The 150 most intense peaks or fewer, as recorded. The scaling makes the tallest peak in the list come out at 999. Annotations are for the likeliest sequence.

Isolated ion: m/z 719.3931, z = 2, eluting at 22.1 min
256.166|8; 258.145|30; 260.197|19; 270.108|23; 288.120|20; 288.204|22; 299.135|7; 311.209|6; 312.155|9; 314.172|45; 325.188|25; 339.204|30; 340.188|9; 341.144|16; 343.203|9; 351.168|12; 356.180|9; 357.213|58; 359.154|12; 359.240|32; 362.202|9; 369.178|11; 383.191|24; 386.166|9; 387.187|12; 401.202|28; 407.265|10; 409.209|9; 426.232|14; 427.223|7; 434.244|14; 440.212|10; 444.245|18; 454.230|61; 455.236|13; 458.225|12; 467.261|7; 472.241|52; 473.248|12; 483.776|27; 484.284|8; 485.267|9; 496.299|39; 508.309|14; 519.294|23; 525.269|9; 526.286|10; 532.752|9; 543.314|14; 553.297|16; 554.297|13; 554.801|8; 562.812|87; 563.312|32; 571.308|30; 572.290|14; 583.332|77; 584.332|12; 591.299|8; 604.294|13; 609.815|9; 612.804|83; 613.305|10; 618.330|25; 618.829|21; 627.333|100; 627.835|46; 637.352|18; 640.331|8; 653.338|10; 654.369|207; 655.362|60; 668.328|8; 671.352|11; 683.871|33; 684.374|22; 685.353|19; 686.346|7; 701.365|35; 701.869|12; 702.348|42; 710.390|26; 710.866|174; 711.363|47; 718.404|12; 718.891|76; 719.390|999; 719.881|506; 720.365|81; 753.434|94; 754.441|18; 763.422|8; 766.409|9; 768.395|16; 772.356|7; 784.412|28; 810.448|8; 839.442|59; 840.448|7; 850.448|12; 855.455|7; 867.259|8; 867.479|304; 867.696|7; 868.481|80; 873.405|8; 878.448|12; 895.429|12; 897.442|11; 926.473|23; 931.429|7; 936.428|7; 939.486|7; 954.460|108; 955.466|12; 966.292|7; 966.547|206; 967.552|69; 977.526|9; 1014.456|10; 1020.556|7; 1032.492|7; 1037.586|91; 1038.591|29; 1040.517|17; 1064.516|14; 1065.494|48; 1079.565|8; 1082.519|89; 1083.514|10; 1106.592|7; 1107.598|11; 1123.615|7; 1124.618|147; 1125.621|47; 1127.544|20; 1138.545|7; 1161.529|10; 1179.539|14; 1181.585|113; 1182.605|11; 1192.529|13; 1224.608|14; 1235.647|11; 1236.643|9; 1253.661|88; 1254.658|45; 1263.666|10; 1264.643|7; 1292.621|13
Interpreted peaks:
ion	m/z
precursor^2	719.390
y8	867.479
y6	654.369
y9	966.547
y11	1124.618
y12^2	627.333
y7	753.434
y10	1037.586
y12	1253.661
y11^2	562.812
y8 isotope	868.481
y5	583.332
y9 isotope	967.552
b5-H2O	454.230
b5	472.241
y11 isotope	1125.621
y12^2 isotope	627.835
y12 isotope	1254.658
b3	314.172
y4	496.299
y13^2	683.871
y11^2 isotope	563.312
y3	359.240
b6	571.308
y10 isotope	1038.591
b4	401.202
b8	784.412
y9^2	483.776
precursor-H2O^2	710.390
y12-H2O^2	618.330
b4-H2O	383.191
y10^2	519.294
int(ESA-H2O)	270.108
y13^2 isotope	684.374
y2	288.204
y12-H2O^2 isotope	618.829
int(ESA)	288.120
b7	685.353
y7 isotope	754.441
a5	444.245
b6-H2O	553.297
y8^2	434.244
a6	543.314
b5-H2O isotope	455.236
y5 isotope	584.332
int(ESAV)	387.187
b5 isotope	473.248
y8-NH3	850.448
y12-H2O	1235.647
y11-NH3	1107.598
b13	1263.666
b8-H2O	766.409
y12-H2O isotope	1236.643
b7-NH3	668.328
y10-NH3	1020.556
b9	855.455
Candidate peptides:
1. ALESAVNVASHALR, probability 99%
PTMs: none | Molecular formula: C61H104N20O20 | From protein: Uncharacterized protein (MXAN_1099, Q1DDB4) | Taxon: Myxococcus xanthus | Stretches of unproven order: none
Probably mixed in: EKVQGEMETFLK [z=2] - b2 258.145, y2 260.197, b3 357.213, y3 407.265, y4 508.309, y5 637.352, y6 768.395, y7 897.442, y8 954.460, y9 1082.519, b10 1179.539, y10 1181.585, b11 1292.621

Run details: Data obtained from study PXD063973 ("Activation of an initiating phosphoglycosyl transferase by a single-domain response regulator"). The sample analysed here came from Myxococcus xanthus DK 1622. Recorded for this sample: strain: DK1622 background; material: cells. Proteins were proteolysed with trypsin. MS2 spectra: HCD, acquired on Orbitrap Exploris 480.